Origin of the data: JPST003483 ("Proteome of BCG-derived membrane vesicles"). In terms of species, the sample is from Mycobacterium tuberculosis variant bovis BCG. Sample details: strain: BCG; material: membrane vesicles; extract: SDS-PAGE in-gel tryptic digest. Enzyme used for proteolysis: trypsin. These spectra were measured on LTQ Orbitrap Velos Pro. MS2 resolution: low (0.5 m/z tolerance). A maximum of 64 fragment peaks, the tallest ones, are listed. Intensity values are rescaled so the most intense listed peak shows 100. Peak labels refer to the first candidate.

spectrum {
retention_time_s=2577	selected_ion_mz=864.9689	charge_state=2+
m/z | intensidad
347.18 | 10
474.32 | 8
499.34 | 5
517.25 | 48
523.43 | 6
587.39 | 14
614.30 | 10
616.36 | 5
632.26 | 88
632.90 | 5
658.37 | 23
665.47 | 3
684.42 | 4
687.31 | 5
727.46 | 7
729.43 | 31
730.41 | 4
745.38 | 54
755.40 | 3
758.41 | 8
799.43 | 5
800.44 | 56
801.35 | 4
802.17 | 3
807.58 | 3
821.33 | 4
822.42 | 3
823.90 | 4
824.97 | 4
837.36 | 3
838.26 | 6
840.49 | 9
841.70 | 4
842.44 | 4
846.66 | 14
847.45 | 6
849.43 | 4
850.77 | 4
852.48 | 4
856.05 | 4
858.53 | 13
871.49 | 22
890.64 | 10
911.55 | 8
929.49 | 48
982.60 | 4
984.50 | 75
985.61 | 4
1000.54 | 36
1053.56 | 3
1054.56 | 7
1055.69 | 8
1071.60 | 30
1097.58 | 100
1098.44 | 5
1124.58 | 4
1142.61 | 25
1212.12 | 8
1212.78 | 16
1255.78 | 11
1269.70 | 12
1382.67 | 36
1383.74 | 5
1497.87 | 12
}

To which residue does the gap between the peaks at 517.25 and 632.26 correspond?
The gap amounts to 115.01; the matching residue is aspartate (D) at residue mass 115.03.

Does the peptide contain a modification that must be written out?
Yes, the peptide carries oxidation on M3.

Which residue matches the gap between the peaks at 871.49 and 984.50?
Gap 113.01: leucine or isoleucine (L/I), residue mass 113.08.

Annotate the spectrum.
347.18 [y3]; 517.25 [y5]; 632.26 [y6]; 745.38 [y7]; 858.53 [y8]; 929.49 [y9]; 1000.54 [y10]; 1071.60 [y11]; 1142.61 [y12]; 1255.78 [y13]; 474.32 [b5]; 587.39 [b6]; 658.37 [b7]; 729.43 [b8]; 800.44 [b9]; 871.49 [b10]; 984.50 [b11]; 1097.58 [b12]; 1212.78 [b13]; 1269.70 [b14]; 1382.67 [b15]; 1497.87 [b16]; 499.34 [y5-H2O]; 614.30 [y6-H2O]; 727.46 [y7-H2O]; 840.49 [y8-H2O]; 911.55 [y9-H2O]; 982.60 [y10-H2O]; 1053.56 [y11-H2O]; 1054.56 [y11-NH3]; 1124.58 [y12-H2O]; 856.05 [precursor-H2O²⁺]; 730.41 [b8 13C]; 801.35 [b9 13C]; 985.61 [b11 13C]; 1098.44 [b12 13C]; 1383.74 [b15 13C]

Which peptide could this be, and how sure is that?
AAM(+15.99)ALIAAAAILDGLDGR
Certainty: confident

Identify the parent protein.
CDP-diacylglycerol--serine O-phosphatidyltransferase (pssA, P9WPG1), residues 42 to 59.

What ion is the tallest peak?
The ion b12 gives the peak at m/z 1097.58; it corresponds to the first 12 residues (AAMALIAAAAIL), charge 1+.

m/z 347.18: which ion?
It is y3 at m/z 347.18: the last 3 residues (DGR), charge 1+.